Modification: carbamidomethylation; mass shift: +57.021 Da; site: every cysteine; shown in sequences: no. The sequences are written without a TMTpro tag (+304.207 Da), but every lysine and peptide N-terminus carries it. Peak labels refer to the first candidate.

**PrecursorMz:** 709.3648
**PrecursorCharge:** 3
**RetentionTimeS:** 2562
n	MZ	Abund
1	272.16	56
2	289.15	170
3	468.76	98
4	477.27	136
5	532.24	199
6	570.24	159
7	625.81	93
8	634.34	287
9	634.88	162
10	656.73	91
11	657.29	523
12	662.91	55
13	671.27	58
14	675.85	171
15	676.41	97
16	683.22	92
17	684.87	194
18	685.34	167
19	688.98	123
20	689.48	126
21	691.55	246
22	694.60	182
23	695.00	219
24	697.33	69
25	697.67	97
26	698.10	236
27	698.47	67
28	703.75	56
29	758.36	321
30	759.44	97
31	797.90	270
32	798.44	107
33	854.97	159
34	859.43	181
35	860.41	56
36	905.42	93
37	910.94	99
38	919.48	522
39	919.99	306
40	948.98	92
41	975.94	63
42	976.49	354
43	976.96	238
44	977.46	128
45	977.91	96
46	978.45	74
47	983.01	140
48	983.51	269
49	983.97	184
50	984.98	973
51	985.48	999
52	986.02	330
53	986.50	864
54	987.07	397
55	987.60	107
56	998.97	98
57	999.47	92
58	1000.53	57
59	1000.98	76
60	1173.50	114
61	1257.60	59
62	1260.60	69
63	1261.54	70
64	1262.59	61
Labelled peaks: y2 = 289.15, y4 = 532.24, y6 = 758.36, y7 = 859.43, y9 = 1173.50, b5^2+ = 477.27, b7^2+ = 634.34, b8^2+ = 684.87, b10^2+ = 797.90, b12^2+ = 919.48, b13^2+ = 976.49, y2-NH3 = 272.16, b8-H2O^2+ = 675.85, b7-NH3^2+ or b7-H2O^2+ = 625.81, b11^2+ or y13^2+ = 854.97, b12-NH3^2+ or b12-H2O^2+ = 910.94, y6 M+1 = 759.44, y7 M+1 = 860.41
Assignment: LRQHNWQTPENENR, near certain, 99%
Mods: only the fixed ones
Elemental formula: C84[13C]7H141N29[15N]2O28
Theoretical neutral mass: 2125.0738 Da
Matched intensity: 28%
Backbone bonds with an ion: 6 of 13
Protein's organism: Streptomyces formicae
Precursor neutral mass: 2125.073 Da

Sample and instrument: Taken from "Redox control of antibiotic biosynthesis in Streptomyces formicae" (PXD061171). The material is from Streptomyces formicae. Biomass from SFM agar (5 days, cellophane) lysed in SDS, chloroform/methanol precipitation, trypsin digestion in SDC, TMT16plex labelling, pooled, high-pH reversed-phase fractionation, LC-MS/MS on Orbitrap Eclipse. The sample: material: whole-cell biomass; medium: SFM agar; time: 5 days growth. Protease for the digest: trypsin. Instrument = Orbitrap Eclipse; fragmentation = CID. Fragment masses are of low resolution, good to about 0.5 m/z.